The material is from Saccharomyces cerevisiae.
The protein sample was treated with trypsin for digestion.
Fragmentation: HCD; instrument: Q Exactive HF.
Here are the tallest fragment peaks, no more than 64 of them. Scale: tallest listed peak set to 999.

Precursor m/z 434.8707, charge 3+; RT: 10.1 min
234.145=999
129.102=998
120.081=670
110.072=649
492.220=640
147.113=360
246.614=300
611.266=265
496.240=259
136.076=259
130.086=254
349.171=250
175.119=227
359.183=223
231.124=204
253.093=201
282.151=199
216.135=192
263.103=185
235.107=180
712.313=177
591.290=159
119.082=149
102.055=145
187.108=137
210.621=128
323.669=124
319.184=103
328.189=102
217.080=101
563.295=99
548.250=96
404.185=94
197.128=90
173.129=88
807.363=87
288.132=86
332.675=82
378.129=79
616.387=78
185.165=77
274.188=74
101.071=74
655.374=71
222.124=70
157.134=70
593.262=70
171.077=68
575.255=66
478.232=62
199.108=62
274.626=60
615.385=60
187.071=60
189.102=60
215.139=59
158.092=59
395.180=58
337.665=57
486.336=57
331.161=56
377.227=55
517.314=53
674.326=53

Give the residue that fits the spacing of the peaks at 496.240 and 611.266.
Gap: 115.026 | Match: aspartate (D) | Residue mass: 115.027

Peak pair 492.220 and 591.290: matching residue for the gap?
They sit 99.070 apart, and that matches valine (V) (residue mass 99.068).

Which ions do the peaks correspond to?
imm(Q) (101.071), imm(H) (110.072), imm(F) (120.081), y1-H2O (129.102), y1-NH3 (130.086), y1 (147.113), b3^2+ (189.102), y2-H2O (216.135), internal-TD (217.080), b2-H2O (222.124), y2 (234.145), internal-DF-CO (235.107), b4^2+ (246.614), internal-HD (253.093), internal-DF (263.103), y3-H2O (331.161), b6-H2O^2+ (337.665), y3 (349.171), b3-H2O (359.183), internal-DFD (378.129), b7-H2O^2+ (395.180), b7^2+ (404.185), y4-H2O (478.232), b4 (492.220), y4 (496.240), a5 (563.295), b5 (591.290), y5-H2O (593.262), y5 (611.266), b6-H2O (674.326), y6 (712.313), b7 (807.363)

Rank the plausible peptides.
[Gln->pyro-Glu]-QKHDVTDFDSK, 99%

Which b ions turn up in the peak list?
b3, b4, b5 and b7.

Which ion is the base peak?
Peak m/z 234.145 -> y2: the last 2 residues (SK), charge 1+.

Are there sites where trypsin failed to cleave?
Cleavage did not occur after K2; the total is 1.

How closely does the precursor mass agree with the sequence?
Error in ppm: +1.1 (calculated m/z 434.8702).